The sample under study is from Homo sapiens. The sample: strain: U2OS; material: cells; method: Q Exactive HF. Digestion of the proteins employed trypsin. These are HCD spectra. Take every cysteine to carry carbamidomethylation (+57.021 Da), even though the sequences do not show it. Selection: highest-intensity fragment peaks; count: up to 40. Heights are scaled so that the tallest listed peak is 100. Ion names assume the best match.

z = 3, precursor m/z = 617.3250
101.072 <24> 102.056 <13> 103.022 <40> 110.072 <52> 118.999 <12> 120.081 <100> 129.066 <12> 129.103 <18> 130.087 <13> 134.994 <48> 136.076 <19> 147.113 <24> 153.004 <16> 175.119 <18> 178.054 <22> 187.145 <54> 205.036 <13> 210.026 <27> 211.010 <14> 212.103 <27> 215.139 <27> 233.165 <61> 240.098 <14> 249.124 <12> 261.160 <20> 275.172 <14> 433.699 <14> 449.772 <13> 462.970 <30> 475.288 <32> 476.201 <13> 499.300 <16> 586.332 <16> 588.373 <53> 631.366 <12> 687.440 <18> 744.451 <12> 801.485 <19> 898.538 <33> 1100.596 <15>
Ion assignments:
* 147.11 = y1+ +K
* 275.17 = y2+ +Q
* 475.29 = y4+ +TV
* 588.37 = y5+ +L
* 687.44 = y6+ +V
* 801.49 = y7+ +N
* 898.54 = y8+ +P
* 449.77 = y8++
* 1100.60 = y10+ +DS
* 261.16 = b2+ +FL
* 129.10 = y1-H2O+
* 130.09 = y1-NH3+
* 233.17 = a2+
* 187.15 = internal-LT-CO
* 212.10 = internal-PN
* 215.14 = internal-LT
* 101.07 = imm. Q
* 102.06 = imm. E
* 120.08 = imm. F
What it could be:
1) FLSSSEVDSPNVLTVQK	confident, 99%
Mods: none | Elemental formula: C81H132N20O29 | Monoisotopic mass: 1848.9469 Da | Precursor mass error: +3.4 ppm | Intensity explained: 57% | Bond coverage: 9 of 16 | Source protein: Zinc finger protein 217 (ZNF217, O75362) | Residues: 972-988 | Precursor neutral mass: 1848.953 Da | Residues the ladder does not order: F1-L2, S3-V7, D8-S9, T14-V15